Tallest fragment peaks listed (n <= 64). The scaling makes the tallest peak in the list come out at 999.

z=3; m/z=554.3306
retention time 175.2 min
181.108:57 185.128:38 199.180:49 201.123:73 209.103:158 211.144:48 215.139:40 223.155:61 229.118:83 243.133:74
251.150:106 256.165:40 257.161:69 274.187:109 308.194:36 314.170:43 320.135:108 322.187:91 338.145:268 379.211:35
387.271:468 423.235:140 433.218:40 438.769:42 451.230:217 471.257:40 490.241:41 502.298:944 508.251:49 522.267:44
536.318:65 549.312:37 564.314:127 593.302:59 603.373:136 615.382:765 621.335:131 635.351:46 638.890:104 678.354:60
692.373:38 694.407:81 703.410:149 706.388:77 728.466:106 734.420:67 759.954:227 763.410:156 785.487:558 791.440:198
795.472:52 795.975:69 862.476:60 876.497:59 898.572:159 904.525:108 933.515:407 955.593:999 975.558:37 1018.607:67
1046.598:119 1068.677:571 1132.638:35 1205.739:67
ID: AAIEAHLGLGLLDIVR 99%
PTMs: none; Formula: C75H129N21O21; Precursor error: +1.7 ppm; Explained intensity: 84%; Backbone bonds with an ion: 14 of 15; Residues whose order the peaks leave open: V15-R16
Assigned peaks: 181.108 internal AH-CO, 185.128 internal AI, 201.123 internal LD-CO, 209.103 internal AH, 215.139 internal IE-CO, 223.155 internal HL-CO, 229.118 internal LD, 243.133 internal IE, 251.150 internal HL, 256.165 b3, 257.161 y2-NH3, 274.187 y2, 308.194 y5^2, 314.170 internal AIE, 320.135 internal EAH-H2O, 322.187 internal AHL, 338.145 internal EAH, 379.211 internal AHLG, 387.271 y3, 451.230 internal IEAH, 502.298 y4, 593.302 b6, 603.373 y11^2, 615.382 y5, 638.890 y12^2, 694.407 b14^2, 703.410 y13^2, 706.388 b7, 728.466 y6, 759.954 y14^2, 763.410 b8, 785.487 y7, 795.472 y15^2, 795.975 y15^2 isotope, 876.497 b9, 898.572 y8, 933.515 b10, 955.593 y9, 1018.607 a11, 1046.598 b11, 1068.677 y10, 1205.739 y11

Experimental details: Sample: Chlorobaculum tepidum TLS. Sample details: material: whole cell lysate; time: 20 hours post incubation. The peptides come from proteins digested with trypsin. MS2 fragmentation method: HCD.